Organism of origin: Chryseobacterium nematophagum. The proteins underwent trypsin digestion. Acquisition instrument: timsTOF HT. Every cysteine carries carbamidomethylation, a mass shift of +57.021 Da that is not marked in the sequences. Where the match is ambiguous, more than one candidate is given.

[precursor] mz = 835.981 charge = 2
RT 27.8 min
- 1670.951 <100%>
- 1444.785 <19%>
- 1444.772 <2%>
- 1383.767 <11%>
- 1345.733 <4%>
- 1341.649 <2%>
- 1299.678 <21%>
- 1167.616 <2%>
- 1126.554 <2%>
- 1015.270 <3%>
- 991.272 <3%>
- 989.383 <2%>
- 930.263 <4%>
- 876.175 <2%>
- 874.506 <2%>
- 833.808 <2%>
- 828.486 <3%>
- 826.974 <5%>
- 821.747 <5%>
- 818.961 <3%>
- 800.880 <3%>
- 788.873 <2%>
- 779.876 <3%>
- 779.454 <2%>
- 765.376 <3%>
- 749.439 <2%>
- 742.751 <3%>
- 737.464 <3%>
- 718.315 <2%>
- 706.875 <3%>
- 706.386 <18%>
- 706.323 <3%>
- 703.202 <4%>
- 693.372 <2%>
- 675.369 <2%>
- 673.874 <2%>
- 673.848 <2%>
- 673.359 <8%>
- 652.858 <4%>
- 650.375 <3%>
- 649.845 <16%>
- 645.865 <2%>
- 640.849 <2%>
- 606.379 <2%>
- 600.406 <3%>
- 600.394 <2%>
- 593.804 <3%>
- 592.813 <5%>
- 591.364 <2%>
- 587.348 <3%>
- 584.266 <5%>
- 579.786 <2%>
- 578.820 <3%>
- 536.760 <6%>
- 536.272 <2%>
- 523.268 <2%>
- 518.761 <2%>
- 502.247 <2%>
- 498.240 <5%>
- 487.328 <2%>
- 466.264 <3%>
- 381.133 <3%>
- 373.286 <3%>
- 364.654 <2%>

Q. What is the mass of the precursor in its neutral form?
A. Take the m/z, subtract 1.00728, multiply what remains by 2, and you get 1669.947 Da.

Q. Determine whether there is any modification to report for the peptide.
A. No reportable modification.

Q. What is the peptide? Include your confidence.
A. {"LIVGHNYHHLNIIK": "firm"}

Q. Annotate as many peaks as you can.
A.
373.286	y_3
487.328	y_4
536.272	b_9 2+
592.813	b_10 2+
600.406	y_5
649.845	b_11 2+
673.359	y_11 2+
706.386	b_12 2+
737.464	y_6
826.974	precursor-H2O 2+
1167.616	b_10-NH3
1345.733	y_11
1444.785	y_12
1670.951	precursor

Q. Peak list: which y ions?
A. y3, y4, y5, y6, y11 and y12.

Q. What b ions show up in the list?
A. b9, b10, b11 and b12.

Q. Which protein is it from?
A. DinB family protein (D1632_07215, A0A3M7L9K0), residues 147 to 160.